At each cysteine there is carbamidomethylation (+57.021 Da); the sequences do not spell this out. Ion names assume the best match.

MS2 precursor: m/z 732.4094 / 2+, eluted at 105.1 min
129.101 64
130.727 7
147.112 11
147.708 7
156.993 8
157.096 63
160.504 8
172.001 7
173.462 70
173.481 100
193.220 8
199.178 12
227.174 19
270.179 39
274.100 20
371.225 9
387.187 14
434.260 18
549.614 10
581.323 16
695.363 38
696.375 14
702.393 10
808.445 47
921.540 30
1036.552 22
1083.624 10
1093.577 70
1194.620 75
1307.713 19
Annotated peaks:
y1 +K: 147.11
y4 +SSL: 434.26
y5 +F: 581.32
y6 +N: 695.36
y7 +L: 808.45
y8 +L: 921.54
y9 +D: 1036.55
y10 +G: 1093.58
y11 +T: 1194.62
y12 +L: 1307.71
b1 +(carb)-L: 157.10
b2 +L: 270.18
b3 +T: 371.23
a1: 129.10
int(LL-CO): 199.18
int(LL): 227.17
int(TGD): 274.10
Possible peptides:
#1 (carb)-LLTGDLLNFSSLK (likely, 80%)

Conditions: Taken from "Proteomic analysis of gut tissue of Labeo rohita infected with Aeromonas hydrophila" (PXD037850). The sample originates from Labeo rohita. SDS lysis, FASP trypsin digestion, C18 tip cleanup; 1 ug peptides on Easy-nLC 1200 with Orbitrap Fusion, 120 min gradient, DDA, label-free quantification. Sample details: material: intestine tissue; treatment: vehicle (PBS injection); time: 48 hours post infection. Enzyme: trypsin. Note that the data were acquired on Orbitrap Fusion with HCD fragmentation.